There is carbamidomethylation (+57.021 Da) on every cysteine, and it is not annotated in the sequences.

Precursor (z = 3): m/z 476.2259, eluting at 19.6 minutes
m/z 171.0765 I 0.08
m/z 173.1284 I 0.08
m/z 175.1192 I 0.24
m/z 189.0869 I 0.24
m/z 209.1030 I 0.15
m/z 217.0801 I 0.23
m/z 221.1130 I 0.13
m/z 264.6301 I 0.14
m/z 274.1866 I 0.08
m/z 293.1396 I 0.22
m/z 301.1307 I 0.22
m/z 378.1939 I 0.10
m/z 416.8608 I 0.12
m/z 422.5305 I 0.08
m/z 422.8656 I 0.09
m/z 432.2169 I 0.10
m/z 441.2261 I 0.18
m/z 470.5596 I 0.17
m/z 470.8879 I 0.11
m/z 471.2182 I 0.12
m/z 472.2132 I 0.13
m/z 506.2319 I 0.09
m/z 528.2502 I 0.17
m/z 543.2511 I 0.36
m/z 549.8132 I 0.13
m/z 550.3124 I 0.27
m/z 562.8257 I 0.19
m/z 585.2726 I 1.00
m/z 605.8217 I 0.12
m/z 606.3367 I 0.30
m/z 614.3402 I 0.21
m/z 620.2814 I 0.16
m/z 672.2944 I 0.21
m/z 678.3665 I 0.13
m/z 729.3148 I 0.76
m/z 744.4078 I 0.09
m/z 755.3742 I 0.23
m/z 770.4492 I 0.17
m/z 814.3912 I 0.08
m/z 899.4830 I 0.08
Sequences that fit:
1. DREAAEGLGSHER (confident, 99%)
Modifications: none; Chemical formula: C56H91N21O23; Precursor error: -2.7 ppm; Intensity explained: 50%; Backbone bonds with an ion: 8 of 12; Stretches of unproven order: D1-A4, H11-E12
Matched peaks: 175.1192 y1, 221.1130 y3++, 264.6301 y4++, 293.1396 y5++, 378.1939 y7++, 441.2261 y3, 472.2132 b4, 528.2502 y4, 543.2511 b5, 585.2726 y5, 672.2944 b6, 729.3148 b7, 755.3742 y7

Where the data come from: Biological source: Cricetulus griseus. Experimental condition: strain: CHO-K1 (monoclonal antibody producing); material: cells; medium: SFM-II; treatment: temperature shift to 31 °C. Protease used: trypsin. Tandem mass spectra were obtained on Orbitrap Eclipse by means of HCD fragmentation.